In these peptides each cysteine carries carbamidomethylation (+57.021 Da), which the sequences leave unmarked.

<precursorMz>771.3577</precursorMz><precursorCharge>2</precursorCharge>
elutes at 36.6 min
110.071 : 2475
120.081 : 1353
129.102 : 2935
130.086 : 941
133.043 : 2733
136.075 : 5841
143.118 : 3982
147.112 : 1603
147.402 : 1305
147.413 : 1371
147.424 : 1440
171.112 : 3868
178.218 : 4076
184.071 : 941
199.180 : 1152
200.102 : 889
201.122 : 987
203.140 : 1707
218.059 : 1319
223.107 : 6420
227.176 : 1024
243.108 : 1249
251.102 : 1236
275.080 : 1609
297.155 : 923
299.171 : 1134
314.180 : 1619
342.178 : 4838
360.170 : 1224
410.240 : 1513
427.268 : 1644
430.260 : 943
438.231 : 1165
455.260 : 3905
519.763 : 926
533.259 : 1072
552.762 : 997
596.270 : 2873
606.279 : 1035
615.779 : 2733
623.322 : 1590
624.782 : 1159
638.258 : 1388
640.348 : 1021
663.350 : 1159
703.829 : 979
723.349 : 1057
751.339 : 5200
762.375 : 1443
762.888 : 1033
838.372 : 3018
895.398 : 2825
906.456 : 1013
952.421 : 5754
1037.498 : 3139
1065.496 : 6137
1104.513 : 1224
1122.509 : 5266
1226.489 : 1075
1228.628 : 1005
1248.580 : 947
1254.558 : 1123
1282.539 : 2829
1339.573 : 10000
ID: SYYSHLSGGLGCGLA, 99%
Calculated mass: 1540.6980 Da | Share of listed intensity explained: 58% | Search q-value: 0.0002 | Termini: one end was not made by the enzyme | Order taken from the database: S1-Y2, Y3-H5, L14-A15
Peak annotations:
110.07: immonium H
133.04: immonium C(cam)
136.08: immonium Y
143.12: GL-28 internal
171.11: GL internal
201.12: LS internal
203.14: y2
218.06: GC internal
223.11: a2
251.10: b2
275.08: GCG internal
533.26: b10(2+)
552.76: b11-18(2+)
638.26: b5
723.35: a6
751.34: b6
838.37: b7
895.40: b8
952.42: b9
1037.50: a10
1065.50: b10
1104.51: b11-18
1122.51: b11
1254.56: a12
1282.54: b12
1339.57: b13

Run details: The sample: run type: standard; material: synthetic tryptic peptide pool. Acquisition: HCD on Orbitrap Fusion ETD. No biological sample was used; the peptides were synthesised.